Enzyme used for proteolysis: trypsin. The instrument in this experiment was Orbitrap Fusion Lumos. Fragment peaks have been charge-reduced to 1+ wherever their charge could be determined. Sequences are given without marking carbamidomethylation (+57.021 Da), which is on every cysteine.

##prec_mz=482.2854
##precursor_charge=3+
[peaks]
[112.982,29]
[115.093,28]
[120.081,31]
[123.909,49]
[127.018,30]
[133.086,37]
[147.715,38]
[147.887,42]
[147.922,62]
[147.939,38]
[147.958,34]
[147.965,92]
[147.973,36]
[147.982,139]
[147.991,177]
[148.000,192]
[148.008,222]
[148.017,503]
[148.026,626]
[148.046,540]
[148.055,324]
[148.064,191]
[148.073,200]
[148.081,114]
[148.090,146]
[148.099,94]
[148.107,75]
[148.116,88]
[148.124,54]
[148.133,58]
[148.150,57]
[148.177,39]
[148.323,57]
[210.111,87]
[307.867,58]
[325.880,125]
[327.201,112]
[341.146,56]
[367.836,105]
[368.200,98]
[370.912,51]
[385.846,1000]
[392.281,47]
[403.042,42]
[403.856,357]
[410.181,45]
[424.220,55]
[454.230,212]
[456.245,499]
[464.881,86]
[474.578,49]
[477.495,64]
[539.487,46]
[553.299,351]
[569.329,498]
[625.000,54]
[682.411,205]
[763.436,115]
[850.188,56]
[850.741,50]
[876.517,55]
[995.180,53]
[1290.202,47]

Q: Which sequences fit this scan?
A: {"DPQLVPILIEAAR[+10.0083]": "confident, 99%"}

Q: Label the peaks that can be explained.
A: 327.201 y3 | 456.245 y4 | 569.329 y5 | 682.411 y6 | 341.146 b3 | 454.230 b4 | 553.299 b5 | 763.436 b7 | 876.517 b8

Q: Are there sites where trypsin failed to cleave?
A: None present.

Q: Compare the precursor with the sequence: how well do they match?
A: Error in ppm: +1.3 (calculated m/z 482.2848).